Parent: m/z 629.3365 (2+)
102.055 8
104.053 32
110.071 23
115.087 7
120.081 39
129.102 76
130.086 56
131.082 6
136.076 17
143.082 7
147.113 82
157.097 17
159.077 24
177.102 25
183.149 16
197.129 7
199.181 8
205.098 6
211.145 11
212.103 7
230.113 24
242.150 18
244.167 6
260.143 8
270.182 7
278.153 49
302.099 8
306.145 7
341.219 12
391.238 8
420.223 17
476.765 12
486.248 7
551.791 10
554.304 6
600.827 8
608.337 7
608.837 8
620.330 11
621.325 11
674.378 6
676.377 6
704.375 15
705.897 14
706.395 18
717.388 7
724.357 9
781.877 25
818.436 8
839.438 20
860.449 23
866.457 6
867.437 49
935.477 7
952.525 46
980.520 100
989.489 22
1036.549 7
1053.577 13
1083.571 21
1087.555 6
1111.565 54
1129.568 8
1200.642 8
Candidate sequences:
1. GFTLREYLMK (high, 99%)
Chemical formula: C58H92N14O15S; Precursor error: -0.2 ppm; Matched intensity: 66%; Backbone bonds with an ion: 8 of 9; Organism: Homo sapiens; Neutral mass: 1256.658 Da
Peaks accounted for: 102.055 immonium E, 104.053 immonium M, 120.081 immonium F, 129.102 y1-H2O, 130.086 y1-NH3, 136.076 immonium Y, 147.113 y1, 177.102 a2, 205.098 b2, 260.143 y2-H2O, 278.153 y2, 306.145 b3, 391.238 y3, 420.223 y6^2, 476.765 y7^2, 554.304 y4, 600.827 y9^2, 620.330 prec-H2O^2, 676.377 a6, 704.375 b6, 839.438 y6, 867.437 b7, 952.525 y7, 980.520 b8, 1036.549 y8-NH3, 1053.577 y8, 1083.571 a9, 1111.565 b9, 1200.642 y9

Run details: The sample comes from Homo sapiens. Conditions of this sample: strain: U2OS; treatment: hydroxyurea; time: 24 h; extract: His10-SUMO-2 conjugate purification (denaturing). Enzyme: trypsin. The method of fragmentation was HCD.